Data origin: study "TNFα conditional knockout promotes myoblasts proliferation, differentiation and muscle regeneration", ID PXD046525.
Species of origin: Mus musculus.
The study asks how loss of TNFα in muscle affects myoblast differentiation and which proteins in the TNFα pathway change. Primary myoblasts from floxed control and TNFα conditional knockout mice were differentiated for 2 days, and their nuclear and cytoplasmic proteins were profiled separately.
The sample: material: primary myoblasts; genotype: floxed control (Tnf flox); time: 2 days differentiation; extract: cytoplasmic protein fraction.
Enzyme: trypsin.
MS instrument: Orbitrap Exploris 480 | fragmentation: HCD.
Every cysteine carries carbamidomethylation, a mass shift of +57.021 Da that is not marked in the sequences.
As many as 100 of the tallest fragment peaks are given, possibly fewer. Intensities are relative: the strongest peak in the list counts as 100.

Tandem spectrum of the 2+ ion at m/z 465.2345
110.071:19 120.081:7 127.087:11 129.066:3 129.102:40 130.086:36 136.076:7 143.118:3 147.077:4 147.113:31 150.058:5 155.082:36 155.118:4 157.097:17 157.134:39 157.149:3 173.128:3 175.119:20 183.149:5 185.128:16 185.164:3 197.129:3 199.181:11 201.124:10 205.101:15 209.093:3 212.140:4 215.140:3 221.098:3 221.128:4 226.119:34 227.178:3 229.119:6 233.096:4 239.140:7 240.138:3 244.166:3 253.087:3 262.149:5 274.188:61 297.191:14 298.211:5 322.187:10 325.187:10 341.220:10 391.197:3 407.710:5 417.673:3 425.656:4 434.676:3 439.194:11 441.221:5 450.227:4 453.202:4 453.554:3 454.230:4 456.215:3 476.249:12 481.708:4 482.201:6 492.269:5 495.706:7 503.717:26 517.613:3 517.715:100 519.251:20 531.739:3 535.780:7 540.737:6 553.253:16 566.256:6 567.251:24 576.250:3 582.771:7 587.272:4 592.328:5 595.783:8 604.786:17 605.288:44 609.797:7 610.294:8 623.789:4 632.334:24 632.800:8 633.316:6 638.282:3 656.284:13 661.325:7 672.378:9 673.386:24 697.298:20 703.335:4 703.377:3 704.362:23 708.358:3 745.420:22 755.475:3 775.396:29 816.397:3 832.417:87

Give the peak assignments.
175.12,y1+
274.19,y2+
476.25,y4+
605.29,y5+
704.36,y6+
775.40,y7+
832.42,y8+
155.08,b2+
226.12,b3+
325.19,b4+
454.23,b5+
656.28,b7+
407.71,y8-H2O++
638.28,b7-H2O+
127.09,a2+
297.19,a4+

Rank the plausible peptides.
PGAVESDVR [fairly high]

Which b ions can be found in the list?
b2, b3, b4, b5 and b7.